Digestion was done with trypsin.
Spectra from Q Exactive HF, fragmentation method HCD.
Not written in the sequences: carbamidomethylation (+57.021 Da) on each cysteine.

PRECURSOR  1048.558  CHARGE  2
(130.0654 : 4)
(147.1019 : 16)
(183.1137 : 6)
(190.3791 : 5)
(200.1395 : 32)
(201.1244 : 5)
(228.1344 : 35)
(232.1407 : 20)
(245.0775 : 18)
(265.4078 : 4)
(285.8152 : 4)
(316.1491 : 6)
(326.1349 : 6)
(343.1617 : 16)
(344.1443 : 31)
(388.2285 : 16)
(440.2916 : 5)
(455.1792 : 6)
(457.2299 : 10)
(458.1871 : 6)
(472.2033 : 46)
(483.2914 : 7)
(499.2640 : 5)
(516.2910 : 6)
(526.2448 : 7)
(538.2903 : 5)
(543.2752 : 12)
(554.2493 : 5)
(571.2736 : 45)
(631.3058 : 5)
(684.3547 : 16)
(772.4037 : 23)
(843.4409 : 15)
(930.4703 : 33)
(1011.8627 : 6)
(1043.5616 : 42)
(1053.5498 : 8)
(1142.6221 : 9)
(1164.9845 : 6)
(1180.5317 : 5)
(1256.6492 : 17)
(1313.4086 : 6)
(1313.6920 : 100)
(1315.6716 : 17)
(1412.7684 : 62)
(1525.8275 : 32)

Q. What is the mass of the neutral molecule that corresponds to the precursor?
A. The expression (m/z − 1.00728) × 2 evaluates to 2095.101 Da.

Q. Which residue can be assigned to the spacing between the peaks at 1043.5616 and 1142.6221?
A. The two peaks differ by 99.0605; this matches valine (V), residue mass 99.0684.

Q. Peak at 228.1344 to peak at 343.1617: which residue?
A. Observed difference: 115.0273. Matching residue: aspartate (D). Residue mass: 115.0269.

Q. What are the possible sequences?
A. NIDEVIVGNVLSAGQAQGVGR
Chance of being right: 99%
Competing matches: none

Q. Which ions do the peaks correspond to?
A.
LS-18 internal 183.1137
a2 200.1395
LS internal 201.1244
b2 228.1344
y2 232.1407
DE internal 245.0775
b3-17 326.1349
b3 343.1617
DEV internal 344.1443
y4 388.2285
b4-17 455.1792
y10-17(2+) 457.2299
b4 472.2033
y5-17 499.2640
y5 516.2910
a5 543.2752
b5-17 554.2493
b5 571.2736
b6 684.3547
y8 772.4037
y9 843.4409
y10 930.4703
y11 1043.5616
b10 1053.5498
y12 1142.6221
y13 1256.6492
y14 1313.6920
y15 1412.7684
y16 1525.8275